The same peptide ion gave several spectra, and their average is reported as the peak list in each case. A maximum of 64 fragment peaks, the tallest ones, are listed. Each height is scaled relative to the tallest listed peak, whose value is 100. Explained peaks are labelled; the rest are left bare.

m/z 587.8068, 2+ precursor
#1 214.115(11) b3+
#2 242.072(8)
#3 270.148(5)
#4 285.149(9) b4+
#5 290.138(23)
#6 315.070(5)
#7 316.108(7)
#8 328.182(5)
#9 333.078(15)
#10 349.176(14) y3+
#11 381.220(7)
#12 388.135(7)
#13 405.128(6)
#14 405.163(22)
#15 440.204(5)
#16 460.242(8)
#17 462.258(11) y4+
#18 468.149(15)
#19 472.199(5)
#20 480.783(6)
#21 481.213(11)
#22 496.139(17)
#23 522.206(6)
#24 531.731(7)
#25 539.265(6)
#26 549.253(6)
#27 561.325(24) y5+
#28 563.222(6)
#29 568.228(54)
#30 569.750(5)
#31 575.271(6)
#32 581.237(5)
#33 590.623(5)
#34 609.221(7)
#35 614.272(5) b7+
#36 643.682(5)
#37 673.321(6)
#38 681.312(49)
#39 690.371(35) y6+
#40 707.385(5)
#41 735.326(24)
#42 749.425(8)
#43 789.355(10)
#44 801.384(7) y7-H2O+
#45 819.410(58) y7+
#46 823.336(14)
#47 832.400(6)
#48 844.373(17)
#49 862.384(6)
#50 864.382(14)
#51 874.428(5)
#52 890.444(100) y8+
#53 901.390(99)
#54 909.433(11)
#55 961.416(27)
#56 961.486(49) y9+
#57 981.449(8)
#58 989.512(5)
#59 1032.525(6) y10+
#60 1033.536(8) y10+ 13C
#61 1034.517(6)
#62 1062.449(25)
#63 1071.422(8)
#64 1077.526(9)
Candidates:
#1 AAAAAEEVISSR [confident, 99%]
Modified residues: none; Calculated mass: 1173.5990 Da; Explained intensity: 34%; Stretches of unproven order: S10-R12

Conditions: Organism: Zea mays. Fragmentation method: CID.